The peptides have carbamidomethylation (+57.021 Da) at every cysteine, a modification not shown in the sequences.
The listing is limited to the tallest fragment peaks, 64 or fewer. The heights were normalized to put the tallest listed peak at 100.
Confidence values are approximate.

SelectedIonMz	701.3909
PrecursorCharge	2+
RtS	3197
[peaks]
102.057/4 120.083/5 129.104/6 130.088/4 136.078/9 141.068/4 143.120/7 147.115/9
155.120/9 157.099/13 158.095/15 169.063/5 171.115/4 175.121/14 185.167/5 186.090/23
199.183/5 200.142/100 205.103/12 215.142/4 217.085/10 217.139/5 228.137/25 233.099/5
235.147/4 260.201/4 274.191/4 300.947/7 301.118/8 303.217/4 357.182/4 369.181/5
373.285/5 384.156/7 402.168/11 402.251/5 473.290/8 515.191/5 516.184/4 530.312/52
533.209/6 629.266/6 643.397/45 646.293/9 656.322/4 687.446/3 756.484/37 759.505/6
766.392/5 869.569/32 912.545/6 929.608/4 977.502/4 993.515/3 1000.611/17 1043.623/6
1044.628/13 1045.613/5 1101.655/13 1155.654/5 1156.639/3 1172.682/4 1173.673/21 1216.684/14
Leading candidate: NADTMLILGAQVR, 0.98
Mods: none
Chemical formula: C59H104N18O19S
Theoretical neutral mass: 1400.7446 Da
Explained intensity: 70%
Observed mass: 1400.767 Da
Order taken from the database: N1-A2
Peak annotations:
ion	m/z
int(QV-CO)	200.14
y5	530.31
y6	643.40
y7	756.48
y8	869.57
int(QV)	228.14
b2	186.09
y9	1000.61
a2	158.10
y1	175.12
y11	1216.68
y10	1101.66
int(TM-CO)	205.10
b4	402.17
int(DT)	217.09
b6	646.29
y4	473.29
b3	301.12
int(LG-CO)	143.12
b4-H2O	384.16
b6-NH3	629.27
b5	533.21
int(TM)	233.10
y3	402.25
b2-NH3	169.06
int(LG)	171.12
b5-NH3	516.18
y2	274.19

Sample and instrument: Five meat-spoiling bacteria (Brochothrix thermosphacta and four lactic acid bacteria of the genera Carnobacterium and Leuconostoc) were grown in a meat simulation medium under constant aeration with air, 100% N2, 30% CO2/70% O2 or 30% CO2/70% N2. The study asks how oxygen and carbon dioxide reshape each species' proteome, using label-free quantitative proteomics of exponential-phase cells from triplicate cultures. Sample conditions: material: bacterial cells; medium: meat simulation medium; time: exponential growth phase. Protease for the digest: trypsin. These are HCD spectra acquired on Q Exactive HF-X.